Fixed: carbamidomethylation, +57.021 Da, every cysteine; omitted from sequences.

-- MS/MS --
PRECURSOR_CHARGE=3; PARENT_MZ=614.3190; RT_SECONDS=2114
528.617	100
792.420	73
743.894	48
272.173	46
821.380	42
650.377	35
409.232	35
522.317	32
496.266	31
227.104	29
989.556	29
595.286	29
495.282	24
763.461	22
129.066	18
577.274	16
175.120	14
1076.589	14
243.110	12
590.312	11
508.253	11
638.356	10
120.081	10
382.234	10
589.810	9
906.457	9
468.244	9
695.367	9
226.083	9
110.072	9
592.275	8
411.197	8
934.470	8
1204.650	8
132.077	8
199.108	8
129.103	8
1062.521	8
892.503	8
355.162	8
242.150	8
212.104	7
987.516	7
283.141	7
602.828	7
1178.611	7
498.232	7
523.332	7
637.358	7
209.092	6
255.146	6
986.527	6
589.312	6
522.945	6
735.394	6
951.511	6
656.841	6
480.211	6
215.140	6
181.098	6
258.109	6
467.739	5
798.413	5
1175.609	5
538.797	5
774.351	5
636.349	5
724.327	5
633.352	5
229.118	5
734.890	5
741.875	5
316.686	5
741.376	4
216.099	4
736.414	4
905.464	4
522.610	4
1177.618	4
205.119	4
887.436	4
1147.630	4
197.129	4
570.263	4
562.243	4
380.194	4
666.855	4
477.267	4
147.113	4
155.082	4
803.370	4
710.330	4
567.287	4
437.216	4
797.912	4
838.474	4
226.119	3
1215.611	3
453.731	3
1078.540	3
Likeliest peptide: GAEPPGGAGASPELQLHPR
Confidence: 99%
Matched intensity: 62%
Bond coverage: 16 of 18
Protein: Neuropeptide B (NPB, Q8NG41)
Neutral mass: 1839.935 Da
Interpreted peaks: 110.072 -> immonium H, 129.066 -> b2+, 155.082 -> internal PG, 175.120 -> y1+, 199.108 -> internal EP-CO, 205.119 -> y3++, 209.092 -> internal EP-H2O, 212.104 -> internal PGG, 216.099 -> internal GAS, 227.104 -> internal EP, 242.150 -> internal LQ, 243.110 -> internal GGAG, 255.146 -> y2-NH3+, 258.109 -> b3+, 272.173 -> y2+, 283.141 -> internal PGGA, 355.162 -> b4+, 380.194 -> internal PPGGA, 382.234 -> y6++, 409.232 -> y3+, 411.197 -> internal PGGAGA, 437.216 -> internal PPGGAG, 468.244 -> internal PELQ, 495.282 -> y8++, 522.317 -> y4+, 528.617 -> y16+++, 538.797 -> y9++, 602.828 -> y11++, 633.352 -> y5-NH3+, 650.377 -> y5+, 666.855 -> y13++, 695.367 -> y14++, 734.890 -> y15-H2O++, 735.394 -> y15-H2O++ iso1, 743.894 -> y15++, 763.461 -> y6+, 792.420 -> y16++, 892.503 -> y7+, 989.556 -> y8+, 1076.589 -> y9+, 1147.630 -> y10+, 1204.650 -> y11+

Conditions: Sample: Homo sapiens. The digestion used trypsin. MS/MS fragmentation: HCD.